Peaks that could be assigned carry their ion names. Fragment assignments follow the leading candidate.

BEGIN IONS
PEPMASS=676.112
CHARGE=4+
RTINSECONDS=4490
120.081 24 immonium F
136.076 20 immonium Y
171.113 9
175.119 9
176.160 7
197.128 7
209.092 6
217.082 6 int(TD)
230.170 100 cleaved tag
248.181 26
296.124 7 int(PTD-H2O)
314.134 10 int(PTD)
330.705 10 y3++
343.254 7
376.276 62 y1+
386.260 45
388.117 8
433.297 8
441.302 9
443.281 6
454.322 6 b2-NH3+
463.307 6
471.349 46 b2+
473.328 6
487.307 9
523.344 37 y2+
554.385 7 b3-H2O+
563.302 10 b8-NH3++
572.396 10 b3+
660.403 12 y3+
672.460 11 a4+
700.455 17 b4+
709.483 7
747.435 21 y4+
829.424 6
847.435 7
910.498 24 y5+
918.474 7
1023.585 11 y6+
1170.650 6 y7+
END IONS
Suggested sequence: LK[+229.1629]TQPTDEEM[+15.9949]LFIYSHFK[+229.1629] [0.80]; alternatively LK[+229.1629]TQP[+15.9949]TDEEMLFIYSHFK[+229.1629] [0.15]
The site of the modification is ambiguous.
Protein match: Acyl-CoA-binding protein (Dbi, P31786)
Protein positions: 16-33
Protein's organism: Mus musculus
Measured neutral mass: 2700.419 Da

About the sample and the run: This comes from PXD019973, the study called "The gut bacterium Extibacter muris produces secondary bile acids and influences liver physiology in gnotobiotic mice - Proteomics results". Source species: Mus musculus. The sample: material: liver. Enzyme: trypsin. The experiment used Q Exactive HF as its mass spectrometer.